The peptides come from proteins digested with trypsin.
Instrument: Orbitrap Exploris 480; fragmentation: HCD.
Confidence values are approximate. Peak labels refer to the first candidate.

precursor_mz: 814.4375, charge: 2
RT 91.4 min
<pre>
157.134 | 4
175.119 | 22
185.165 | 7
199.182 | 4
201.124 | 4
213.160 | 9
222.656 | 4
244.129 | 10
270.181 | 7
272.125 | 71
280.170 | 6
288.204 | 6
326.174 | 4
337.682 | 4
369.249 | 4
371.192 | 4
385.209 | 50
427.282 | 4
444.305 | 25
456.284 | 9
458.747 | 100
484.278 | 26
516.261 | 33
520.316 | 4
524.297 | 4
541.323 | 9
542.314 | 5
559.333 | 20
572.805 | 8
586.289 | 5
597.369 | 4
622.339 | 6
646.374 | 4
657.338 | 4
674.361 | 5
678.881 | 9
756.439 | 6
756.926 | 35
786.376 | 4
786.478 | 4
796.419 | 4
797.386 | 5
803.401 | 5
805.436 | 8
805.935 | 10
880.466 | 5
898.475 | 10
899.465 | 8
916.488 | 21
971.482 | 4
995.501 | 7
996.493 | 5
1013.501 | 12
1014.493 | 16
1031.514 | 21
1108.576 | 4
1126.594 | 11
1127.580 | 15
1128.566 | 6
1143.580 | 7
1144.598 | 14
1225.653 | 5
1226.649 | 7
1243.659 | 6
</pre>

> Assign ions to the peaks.
175.119  y1 +R
288.204  y2 +I
444.305  y3 +R
559.333  y4 +D
674.361  y5 +D
803.401  y6 +E
916.488  y7 +I
458.747  y7++
1031.514  y8 +N[Deamidated]
516.261  y8++
1144.598  y9 +I
572.805  y9++
1243.659  y10 +V
622.339  y10++
678.881  y11++ +L
756.926  y13++ +GV
272.125  b3 +DGV
385.209  b4 +L
484.278  b5 +V
597.369  b6 +I
427.282  y3-NH3
541.323  y4-H2O
657.338  y5-NH3
786.376  y6-NH3
898.475  y7-H2O
899.465  y7-NH3
1013.501  y8-H2O
1014.493  y8-NH3
1126.594  y9-H2O
1127.580  y9-NH3
1225.653  y10-H2O
1226.649  y10-NH3
244.129  a3
456.284  a5
805.436  prec-H2O++
185.165  internal VL-CO
213.160  internal VL
270.181  internal GVL
369.249  internal GVLV
805.935  prec-H2O++ isotope

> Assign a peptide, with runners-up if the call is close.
{"DGVLVIN[Deamidated]IEDDRIR": "firm"}